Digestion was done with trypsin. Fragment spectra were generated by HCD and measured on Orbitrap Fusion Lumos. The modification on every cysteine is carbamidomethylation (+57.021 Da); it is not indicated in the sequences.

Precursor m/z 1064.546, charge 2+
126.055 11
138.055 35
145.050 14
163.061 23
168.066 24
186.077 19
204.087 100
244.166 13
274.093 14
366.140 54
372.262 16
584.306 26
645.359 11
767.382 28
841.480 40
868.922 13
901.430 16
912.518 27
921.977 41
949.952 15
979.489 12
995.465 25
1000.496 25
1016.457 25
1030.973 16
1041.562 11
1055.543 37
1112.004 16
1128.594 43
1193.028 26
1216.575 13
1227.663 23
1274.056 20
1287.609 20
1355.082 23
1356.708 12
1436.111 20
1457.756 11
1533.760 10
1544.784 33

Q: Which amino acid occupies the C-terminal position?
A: Lysine (K).

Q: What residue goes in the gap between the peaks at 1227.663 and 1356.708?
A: Gap 129.045: glutamate (E), residue mass 129.043.

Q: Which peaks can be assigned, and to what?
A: y2 +PK = 244.17, y3 +K = 372.26, y6 +ASD = 645.36, y8 +PV = 841.48, y9 +A = 912.52, y10 +E = 1041.56, y11 +S = 1128.59, y12 +V = 1227.66, y13 +E = 1356.71, y14 +T = 1457.76, y15 +S = 1544.78, y18^2+ +GQI = 921.98, y19^2+ +D = 979.49, b6 = 584.31, b9 +STE = 901.43, b10 +V = 1000.50, b12 +SE = 1216.58, b13 +A = 1287.61, prec-H2O^2+ = 1055.54

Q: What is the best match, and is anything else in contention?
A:
1. VADGQISTEVSEAPVASDKPK (99%)

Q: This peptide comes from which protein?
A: Sodium- and chloride-dependent GABA transporter 1 (Slc6a1, P31648, Mus musculus), residues 8 to 28; the same sequence is also encoded elsewhere (other genes: 1).